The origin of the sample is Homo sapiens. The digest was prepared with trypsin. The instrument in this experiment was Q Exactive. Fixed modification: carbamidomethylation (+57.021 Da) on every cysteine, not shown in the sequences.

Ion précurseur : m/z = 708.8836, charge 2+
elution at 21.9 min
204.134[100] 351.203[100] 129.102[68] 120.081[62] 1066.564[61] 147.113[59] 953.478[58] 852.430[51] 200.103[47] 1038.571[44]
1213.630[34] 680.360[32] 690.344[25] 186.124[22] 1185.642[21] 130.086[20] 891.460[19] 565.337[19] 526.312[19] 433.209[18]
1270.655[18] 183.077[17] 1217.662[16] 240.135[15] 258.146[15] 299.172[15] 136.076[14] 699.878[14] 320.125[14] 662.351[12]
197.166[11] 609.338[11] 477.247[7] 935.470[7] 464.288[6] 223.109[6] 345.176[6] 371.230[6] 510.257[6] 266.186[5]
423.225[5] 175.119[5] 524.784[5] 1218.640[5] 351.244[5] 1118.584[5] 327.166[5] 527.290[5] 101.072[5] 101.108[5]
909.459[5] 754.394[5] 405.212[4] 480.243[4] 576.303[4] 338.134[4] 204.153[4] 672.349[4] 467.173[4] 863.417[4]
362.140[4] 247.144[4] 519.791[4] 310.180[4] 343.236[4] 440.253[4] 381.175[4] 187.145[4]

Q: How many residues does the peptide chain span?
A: Its length is 14 residues.

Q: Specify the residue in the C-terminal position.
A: The residue is lysine (K).

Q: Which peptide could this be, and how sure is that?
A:
* AQVARPGGDTIFGK (prob. 0.99)

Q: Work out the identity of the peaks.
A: {"y2": 204.134, "y3": 351.203, "y1-H2O": 129.102, "imm F": 120.081, "b11": 1066.564, "y1": 147.113, "b10": 953.478, "b9": 852.430, "b2": 200.103, "a11": 1038.571, "b12": 1213.630, "y6": 680.360, "y2-H2O": 186.124, "a12": 1185.642, "y1-NH3": 130.086, "y9": 891.460, "y5": 565.337, "b5": 526.312, "b13": 1270.655, "b2-NH3": 183.077, "y12": 1217.662, "b3": 299.172, "parent-H2O²⁺": 699.878, "y6-H2O": 662.351, "y12²⁺": 609.338, "b10²⁺": 477.247, "b10-H2O": 935.470, "y4": 464.288, "b11-H2O²⁺": 524.784, "y11": 1118.584, "imm Q": 101.072, "imm K": 101.108}

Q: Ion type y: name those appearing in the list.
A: y1, y2, y3, y4, y5, y6, y9, y11 and y12.